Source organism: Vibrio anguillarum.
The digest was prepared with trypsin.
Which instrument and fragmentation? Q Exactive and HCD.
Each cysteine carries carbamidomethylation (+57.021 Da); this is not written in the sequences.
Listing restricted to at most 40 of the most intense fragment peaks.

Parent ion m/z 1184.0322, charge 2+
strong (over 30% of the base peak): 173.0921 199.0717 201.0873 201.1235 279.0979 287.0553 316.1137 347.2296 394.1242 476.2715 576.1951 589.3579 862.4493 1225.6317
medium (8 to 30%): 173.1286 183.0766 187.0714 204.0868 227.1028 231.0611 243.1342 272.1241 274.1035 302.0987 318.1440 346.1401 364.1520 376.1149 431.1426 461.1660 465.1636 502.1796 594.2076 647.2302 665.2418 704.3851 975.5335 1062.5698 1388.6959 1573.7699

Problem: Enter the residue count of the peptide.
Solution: Residues: 21.

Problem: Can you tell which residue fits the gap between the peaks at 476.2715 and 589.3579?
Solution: Observed difference: 113.0864. Matching residue: leucine or isoleucine (L/I). Residue mass: 113.0841.

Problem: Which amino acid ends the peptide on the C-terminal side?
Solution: That is lysine (K).

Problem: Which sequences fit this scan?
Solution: EAYDDAEANYYSLSADIESLK
Probability correct: 99%
Other candidates: none

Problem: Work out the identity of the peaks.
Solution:
173.0921	a(2)
173.1286	SL-CO internal
183.0766	b(2)-H2O
187.0714	DA internal
201.0873	b(2)
201.1235	SL internal
231.0611	DD internal
243.1342	IE internal
272.1241	AEA internal
274.1035	SAD internal
279.0979	YD internal
302.0987	DDA internal
316.1137	DAE internal
346.1401	b(3)-H2O
347.2296	y(3)
364.1520	b(3)
394.1242	YDD internal
431.1426	DDAE internal
461.1660	b(4)-H2O
465.1636	AYDD internal
476.2715	y(4)
576.1951	b(5)-H2O
589.3579	y(5)
594.2076	b(5)
647.2302	b(6)-H2O
665.2418	b(6)
704.3851	y(6)
862.4493	y(8)
975.5335	y(9)
1062.5698	y(10)
1225.6317	y(11)
1388.6959	y(12)
1573.7699	y(14)

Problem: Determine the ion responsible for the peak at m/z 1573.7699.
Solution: The ion observed at m/z 1573.7699 is y(14). It represents the last 14 residues (ANYYSLSADIESLK), charge 1+.

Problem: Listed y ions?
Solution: y3, y4, y5, y6, y8, y9, y10, y11, y12 and y14.

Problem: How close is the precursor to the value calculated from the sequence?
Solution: Calculation gives m/z 1184.0292, hence an error of +2.6 ppm.